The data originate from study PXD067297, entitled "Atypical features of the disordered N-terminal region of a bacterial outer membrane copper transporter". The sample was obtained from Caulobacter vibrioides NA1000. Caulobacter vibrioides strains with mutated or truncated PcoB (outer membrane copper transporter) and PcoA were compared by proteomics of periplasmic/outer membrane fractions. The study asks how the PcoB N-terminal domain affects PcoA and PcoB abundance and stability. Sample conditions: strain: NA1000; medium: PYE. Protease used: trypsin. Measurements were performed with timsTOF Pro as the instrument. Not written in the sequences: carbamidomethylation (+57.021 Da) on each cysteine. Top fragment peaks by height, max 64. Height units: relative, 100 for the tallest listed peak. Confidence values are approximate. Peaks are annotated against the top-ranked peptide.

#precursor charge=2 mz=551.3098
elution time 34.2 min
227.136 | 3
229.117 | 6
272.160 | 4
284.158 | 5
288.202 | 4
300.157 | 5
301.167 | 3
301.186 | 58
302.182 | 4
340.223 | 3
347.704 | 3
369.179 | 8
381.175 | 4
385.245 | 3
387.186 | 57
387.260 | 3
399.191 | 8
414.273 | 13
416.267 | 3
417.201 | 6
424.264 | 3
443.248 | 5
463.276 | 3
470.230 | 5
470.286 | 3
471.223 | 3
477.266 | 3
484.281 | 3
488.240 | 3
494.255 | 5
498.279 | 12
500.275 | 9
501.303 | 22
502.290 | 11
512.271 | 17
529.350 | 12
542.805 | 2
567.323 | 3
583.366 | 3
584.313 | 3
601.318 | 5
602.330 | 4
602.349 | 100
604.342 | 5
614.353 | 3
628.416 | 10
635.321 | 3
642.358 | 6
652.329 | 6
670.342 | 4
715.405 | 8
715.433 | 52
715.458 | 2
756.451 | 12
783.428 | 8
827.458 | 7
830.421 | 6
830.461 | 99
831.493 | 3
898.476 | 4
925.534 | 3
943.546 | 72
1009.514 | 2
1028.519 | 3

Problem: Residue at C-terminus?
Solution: Lysine, symbol K.

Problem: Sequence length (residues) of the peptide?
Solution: 11 residues in total.

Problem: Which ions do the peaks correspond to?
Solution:
m/z 301.186: y3 +PGK
m/z 414.273: y4 +L
m/z 501.303: y5 +S
m/z 602.349: y6 +T
m/z 715.433: y7 +I
m/z 830.461: y8 +D
m/z 943.546: y9 +L
m/z 272.160: b3 +SAL
m/z 387.186: b4 +D
m/z 500.275: b5 +I
m/z 601.318: b6 +T
m/z 284.158: y3-17
m/z 484.281: y5-17
m/z 925.534: y9-18
m/z 463.276: y9-18^2+
m/z 369.179: b4-18
m/z 670.342: b7-18
m/z 783.428: b8-18
m/z 229.117: int. LD
m/z 300.157: int. ALD
m/z 417.201: int. DITS
m/z 443.248: int. LDIT

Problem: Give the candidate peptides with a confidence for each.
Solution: SALDITSLPGK
Confidence: very strong

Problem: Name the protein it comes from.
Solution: DNA gyrase subunit B (gyrB, B8GXQ0), residues 413 to 423.

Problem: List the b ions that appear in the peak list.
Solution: b3, b4, b5 and b6.

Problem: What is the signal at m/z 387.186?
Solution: Peak m/z 387.186 -> b4: the first 4 residues (SALD), charge 1+.